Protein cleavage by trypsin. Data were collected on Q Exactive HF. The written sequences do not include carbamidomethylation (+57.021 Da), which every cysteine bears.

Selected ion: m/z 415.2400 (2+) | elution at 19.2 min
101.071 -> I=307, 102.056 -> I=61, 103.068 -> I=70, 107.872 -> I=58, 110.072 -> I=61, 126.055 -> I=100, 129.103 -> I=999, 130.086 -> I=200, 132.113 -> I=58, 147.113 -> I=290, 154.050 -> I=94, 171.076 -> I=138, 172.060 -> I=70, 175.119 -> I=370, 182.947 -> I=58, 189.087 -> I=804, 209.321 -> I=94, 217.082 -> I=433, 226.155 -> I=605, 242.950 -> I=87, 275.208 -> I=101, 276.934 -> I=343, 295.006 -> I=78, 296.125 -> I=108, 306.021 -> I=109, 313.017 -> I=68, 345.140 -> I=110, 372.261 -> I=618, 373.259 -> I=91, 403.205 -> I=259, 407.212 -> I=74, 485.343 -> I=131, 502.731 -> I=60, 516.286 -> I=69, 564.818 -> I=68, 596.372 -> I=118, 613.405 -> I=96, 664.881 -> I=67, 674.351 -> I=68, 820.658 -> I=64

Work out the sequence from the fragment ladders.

Neutral mass 828.465 Da (precursor m/z 415.2400, 2+).

The y series goes from the C-terminus, and its starting value is water plus a proton (19.018):
y1 147.113: +128.095 = K
y2 275.208: +128.095 = K
y3 372.261: +97.053 = P
y4 485.343: +113.082 = L/I
y5 613.405: +128.062 = Q
Delta mass, final y ion to intact peptide (MH+): 216.07 = tentatively D + T, or E + S, order unknown

b series (read from the N-terminus; start 1.007, a proton):
b2 217.082: +216.075 = tentatively D + T, or E + S, order unknown
b3 345.140: +128.058 = Q

Putting the steps together: [216.075]QLPKK. This is not a full sequence. Each L may be isoleucine.

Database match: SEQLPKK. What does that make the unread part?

216.075 = SE (calculated 216.075)
Its calculated mass is 828.471 Da, and the precursor gives 828.465.

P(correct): 90%
Annotated peaks: {"101.071": "Q immonium", "102.056": "E immonium", "129.103": "y1-H2O", "130.086": "y1-NH3", "147.113": "y1", "189.087": "a2", "217.082": "b2", "275.208": "y2", "345.140": "b3", "372.261": "y3", "485.343": "y4", "596.372": "y5-NH3", "613.405": "y5"}